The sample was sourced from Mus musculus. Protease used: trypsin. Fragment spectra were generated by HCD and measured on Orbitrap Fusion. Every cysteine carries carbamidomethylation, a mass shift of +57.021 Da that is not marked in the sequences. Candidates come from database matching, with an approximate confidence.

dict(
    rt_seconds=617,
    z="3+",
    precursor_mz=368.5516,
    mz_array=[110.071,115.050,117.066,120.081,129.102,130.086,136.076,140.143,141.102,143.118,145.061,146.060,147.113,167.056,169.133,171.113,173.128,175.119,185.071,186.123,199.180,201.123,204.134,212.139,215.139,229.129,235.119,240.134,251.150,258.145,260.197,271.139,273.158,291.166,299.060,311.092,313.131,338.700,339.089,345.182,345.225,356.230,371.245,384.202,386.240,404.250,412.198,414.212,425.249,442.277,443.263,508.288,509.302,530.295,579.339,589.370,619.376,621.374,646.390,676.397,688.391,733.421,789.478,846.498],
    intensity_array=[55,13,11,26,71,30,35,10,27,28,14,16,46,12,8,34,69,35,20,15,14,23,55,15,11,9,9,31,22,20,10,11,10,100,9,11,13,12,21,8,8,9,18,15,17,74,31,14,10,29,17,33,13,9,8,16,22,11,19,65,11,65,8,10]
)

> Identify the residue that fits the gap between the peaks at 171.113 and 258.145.
The gap is 87.032, which matches serine (S), residue mass 87.032.

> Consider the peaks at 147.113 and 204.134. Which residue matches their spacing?
The separation is 57.021, consistent with glycine (G) at residue mass 57.021.

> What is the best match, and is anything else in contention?
LGSLSK[GG]LSGK
Confidence in the match: very high

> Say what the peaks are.
129.102 y1-H2O, 130.086 y1-NH3, 143.118 a2, 147.113 y1, 171.113 b2, 186.123 y2-H2O, 204.134 y2, 240.134 b3-H2O, 258.145 b3, 273.158 y3-H2O, 291.166 y3, 386.240 y4-H2O, 404.250 y4, 425.249 internal LSK[GG]-H2O, 443.263 internal LSK[GG], 530.295 internal SLSK[GG], 646.390 y5, 733.421 y6, 846.498 y7

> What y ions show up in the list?
y1, y2, y3, y4, y5, y6 and y7.